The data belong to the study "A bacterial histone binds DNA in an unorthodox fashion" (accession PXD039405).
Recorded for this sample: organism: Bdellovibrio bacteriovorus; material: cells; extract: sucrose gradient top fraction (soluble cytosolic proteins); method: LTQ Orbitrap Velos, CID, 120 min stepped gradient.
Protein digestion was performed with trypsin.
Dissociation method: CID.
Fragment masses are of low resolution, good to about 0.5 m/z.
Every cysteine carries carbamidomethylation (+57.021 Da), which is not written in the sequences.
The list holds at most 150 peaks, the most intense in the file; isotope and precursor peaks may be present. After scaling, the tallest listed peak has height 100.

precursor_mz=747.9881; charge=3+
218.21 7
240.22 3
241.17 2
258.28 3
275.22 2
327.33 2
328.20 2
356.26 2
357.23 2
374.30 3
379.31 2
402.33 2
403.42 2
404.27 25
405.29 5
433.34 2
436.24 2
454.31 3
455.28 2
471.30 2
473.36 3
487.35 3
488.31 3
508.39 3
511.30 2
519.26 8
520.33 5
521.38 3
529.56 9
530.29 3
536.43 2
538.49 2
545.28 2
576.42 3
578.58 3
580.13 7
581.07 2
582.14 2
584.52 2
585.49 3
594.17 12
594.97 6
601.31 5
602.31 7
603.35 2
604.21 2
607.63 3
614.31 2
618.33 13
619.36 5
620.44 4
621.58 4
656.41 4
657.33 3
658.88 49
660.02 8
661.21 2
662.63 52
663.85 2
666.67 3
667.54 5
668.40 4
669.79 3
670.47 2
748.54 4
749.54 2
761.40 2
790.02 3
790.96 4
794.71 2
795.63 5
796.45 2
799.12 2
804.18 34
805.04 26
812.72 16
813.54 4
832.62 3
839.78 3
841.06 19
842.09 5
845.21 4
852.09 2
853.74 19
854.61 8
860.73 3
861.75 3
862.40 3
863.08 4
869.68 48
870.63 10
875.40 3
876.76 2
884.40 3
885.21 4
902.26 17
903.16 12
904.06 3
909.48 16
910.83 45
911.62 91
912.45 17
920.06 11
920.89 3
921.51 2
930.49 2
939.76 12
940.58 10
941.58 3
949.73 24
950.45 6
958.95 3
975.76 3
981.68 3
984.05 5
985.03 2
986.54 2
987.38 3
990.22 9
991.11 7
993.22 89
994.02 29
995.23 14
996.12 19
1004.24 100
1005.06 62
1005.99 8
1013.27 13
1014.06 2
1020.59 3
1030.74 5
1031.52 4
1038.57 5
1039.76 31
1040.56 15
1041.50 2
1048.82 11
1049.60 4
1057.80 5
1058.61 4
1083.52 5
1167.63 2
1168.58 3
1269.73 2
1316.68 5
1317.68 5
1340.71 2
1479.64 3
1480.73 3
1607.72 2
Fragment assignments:
y_2 +AK	218.21
y_4 +GE	404.27
y_5 +D	519.26
y_6 +V	618.33
y_8 +YQ	909.48
y_9 +E	1038.57
y_10 +E	1167.63
y_14^2+	841.06
y_15^2+ +G	869.68
y_16^2+ +C	949.73
y_17^2+ +S	993.22
b_2 +QE	258.28
b_14^2+	862.40
b_15^2+ +D	920.06
b_17^2+ +GE	1013.27
b_8-NH3	902.26
b_15-H2O^2+	910.83
b_17-H2O^2+	1004.24
b_18-H2O^2+	1039.76
b_10-H2O^2+ or b_10-NH3^2+	594.17
y_11^2+ or y_17^3+	662.63
y_13^2+ or b_13^2+	812.72
b_14-H2O^2+ or b_14-NH3^2+	853.74
b_18^2+ or y_18-H2O^2+	1048.82
y_4 iso1	405.29
b_8-NH3 iso1	903.16
Proposed sequence: QESCGGHYREEYQVDGEAK (99%)
Mods: only the fixed ones
Chemical formula: C92H136N28O36S
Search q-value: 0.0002
Residues whose order the peaks leave open: Q1-E2, G6-R9, Y12-Q13, G16-E17, A18-K19